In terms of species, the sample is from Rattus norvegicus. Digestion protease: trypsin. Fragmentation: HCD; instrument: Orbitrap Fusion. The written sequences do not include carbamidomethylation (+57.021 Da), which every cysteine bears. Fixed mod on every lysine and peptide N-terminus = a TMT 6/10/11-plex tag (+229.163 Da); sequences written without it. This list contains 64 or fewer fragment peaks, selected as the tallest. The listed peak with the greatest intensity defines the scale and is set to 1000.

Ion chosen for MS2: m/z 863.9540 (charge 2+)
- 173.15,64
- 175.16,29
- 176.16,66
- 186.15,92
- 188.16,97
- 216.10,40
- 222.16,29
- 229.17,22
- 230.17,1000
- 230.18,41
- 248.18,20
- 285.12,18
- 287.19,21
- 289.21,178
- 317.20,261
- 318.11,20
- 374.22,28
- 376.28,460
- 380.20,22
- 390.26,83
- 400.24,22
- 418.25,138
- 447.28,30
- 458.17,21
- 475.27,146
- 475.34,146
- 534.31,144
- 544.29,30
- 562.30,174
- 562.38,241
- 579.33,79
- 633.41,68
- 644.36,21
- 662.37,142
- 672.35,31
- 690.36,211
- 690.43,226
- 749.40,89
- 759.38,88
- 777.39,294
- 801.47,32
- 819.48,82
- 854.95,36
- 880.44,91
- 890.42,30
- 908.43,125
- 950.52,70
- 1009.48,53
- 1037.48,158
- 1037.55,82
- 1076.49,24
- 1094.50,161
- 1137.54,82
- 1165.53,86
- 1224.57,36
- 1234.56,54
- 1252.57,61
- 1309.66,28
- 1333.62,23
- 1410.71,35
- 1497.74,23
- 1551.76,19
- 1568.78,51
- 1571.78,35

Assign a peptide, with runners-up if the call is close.
STGSQSMEGASVK (prob. 99%)

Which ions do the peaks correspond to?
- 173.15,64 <?>
- 175.16,29 <?>
- 176.16,66 <?>
- 186.15,92 <?>
- 188.16,97 <?>
- 216.10,40 <internal-SQ>
- 222.16,29 <?>
- 229.17,22 <?>
- 230.17,1000 <cleaved tag>
- 230.18,41 <?>
- 248.18,20 <?>
- 285.12,18 <?>
- 287.19,21 <?>
- 289.21,178 <a1+>
- 317.20,261 <b1+>
- 318.11,20 <internal-MEG>
- 374.22,28 <?>
- 376.28,460 <y1+>
- 380.20,22 <?>
- 390.26,83 <a2+>
- 400.24,22 <b2-H2O+>
- 418.25,138 <b2+>
- 447.28,30 <a3+>
- 458.17,21 <?>
- 475.27,146 <b3+>
- 475.34,146 <y2+>
- 534.31,144 <a4+>
- 544.29,30 <b4-H2O+>
- 562.30,174 <b4+>
- 562.38,241 <y3+>
- 579.33,79 <?>
- 633.41,68 <y4+>
- 644.36,21 <?>
- 662.37,142 <a5+>
- 672.35,31 <b5-H2O+>
- 690.36,211 <b5+>
- 690.43,226 <y5+>
- 749.40,89 <a6+>
- 759.38,88 <b6-H2O+>
- 777.39,294 <b6+>
- 801.47,32 <y6-H2O+>
- 819.48,82 <y6+>
- 854.95,36 <precursor-H2O++>
- 880.44,91 <a7+>
- 890.42,30 <b7-H2O+>
- 908.43,125 <b7+>
- 950.52,70 <y7+>
- 1009.48,53 <a8+>
- 1037.48,158 <b8+>
- 1037.55,82 <y8+>
- 1076.49,24 <b9-H2O+>
- 1094.50,161 <b9+>
- 1137.54,82 <a10+>
- 1165.53,86 <b10+>
- 1224.57,36 <a11+>
- 1234.56,54 <b11-H2O+>
- 1252.57,61 <b11+>
- 1309.66,28 <y11+>
- 1333.62,23 <b12-H2O+>
- 1410.71,35 <y12+>
- 1497.74,23 <?>
- 1551.76,19 <?>
- 1568.78,51 <?>
- 1571.78,35 <?>

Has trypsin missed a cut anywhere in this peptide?
It has none.

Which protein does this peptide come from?
WASH complex subunit 2 (Washc2, Q80X08), residues 1127 to 1139 (other genes whose proteins hold it: 2).